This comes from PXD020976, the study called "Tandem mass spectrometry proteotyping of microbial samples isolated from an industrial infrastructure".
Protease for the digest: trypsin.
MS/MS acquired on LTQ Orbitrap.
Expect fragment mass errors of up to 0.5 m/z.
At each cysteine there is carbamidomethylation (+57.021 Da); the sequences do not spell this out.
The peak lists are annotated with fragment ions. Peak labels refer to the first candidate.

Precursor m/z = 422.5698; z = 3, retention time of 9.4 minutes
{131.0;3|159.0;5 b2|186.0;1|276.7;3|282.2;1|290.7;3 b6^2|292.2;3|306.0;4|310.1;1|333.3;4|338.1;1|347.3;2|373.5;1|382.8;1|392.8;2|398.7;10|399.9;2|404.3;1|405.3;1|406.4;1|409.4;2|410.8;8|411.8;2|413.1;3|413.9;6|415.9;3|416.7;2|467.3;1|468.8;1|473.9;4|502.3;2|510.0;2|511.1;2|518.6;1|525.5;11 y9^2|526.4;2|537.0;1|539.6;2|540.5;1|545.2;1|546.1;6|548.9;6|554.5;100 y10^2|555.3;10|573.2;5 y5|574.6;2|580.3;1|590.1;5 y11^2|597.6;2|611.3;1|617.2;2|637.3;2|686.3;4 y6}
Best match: SAGNHIIAQNLK
Estimated probability: 99%
Formula: C54H92N18O17; Calculated monoisotopic mass: 1264.6888 Da; Intensity explained: 52%; Backbone bonds with an ion: 5 of 11; Precursor neutral mass: 1264.688 Da; Residues whose order the peaks leave open: N4-I6, A8-K12